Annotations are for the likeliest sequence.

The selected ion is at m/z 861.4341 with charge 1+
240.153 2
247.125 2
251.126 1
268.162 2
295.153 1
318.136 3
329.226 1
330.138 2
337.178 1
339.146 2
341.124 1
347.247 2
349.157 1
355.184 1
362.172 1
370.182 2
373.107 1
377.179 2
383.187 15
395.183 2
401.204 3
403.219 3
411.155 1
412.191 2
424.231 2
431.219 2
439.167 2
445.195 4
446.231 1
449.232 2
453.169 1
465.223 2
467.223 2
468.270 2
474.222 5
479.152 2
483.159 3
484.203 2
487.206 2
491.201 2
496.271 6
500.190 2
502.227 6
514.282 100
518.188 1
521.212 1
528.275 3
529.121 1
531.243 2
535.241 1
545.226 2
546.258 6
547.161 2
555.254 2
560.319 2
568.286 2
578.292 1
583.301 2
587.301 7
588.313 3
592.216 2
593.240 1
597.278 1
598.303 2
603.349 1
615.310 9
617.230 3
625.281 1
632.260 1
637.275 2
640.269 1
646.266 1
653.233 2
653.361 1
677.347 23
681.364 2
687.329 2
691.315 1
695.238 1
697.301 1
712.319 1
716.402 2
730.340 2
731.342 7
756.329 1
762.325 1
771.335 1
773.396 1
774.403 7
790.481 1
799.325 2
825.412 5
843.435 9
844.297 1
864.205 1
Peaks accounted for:
y2: 247.125
y5: 514.282
y6: 677.347
y7: 774.403
b4: 445.195
b5: 502.227
b6: 615.310
b7: 730.340
y5-H2O: 496.271
b5-H2O: 484.203
b7-H2O: 712.319
parent-H2O: 843.435
internal PGI: 268.162
internal PGID: 383.187
internal PYPGI: 528.275
Putative IDs:
#1 SPYPGIDL (confidence 99%)
Monoisotopic mass: 860.4280 Da | Intensity explained: 55% | Measured neutral mass: 860.427 Da

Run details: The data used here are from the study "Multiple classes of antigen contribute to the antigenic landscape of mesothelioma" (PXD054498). Species: Homo sapiens. Conditions of this sample: material: pleural effusion cells; clinical group: epithelioid malignant pleural mesothelioma; extract: HLA class I peptides (W6/32 immunoprecipitation). Digestion: none; peptides measured without protease treatment. Recorded on Bruker Daltonics timsTOF series.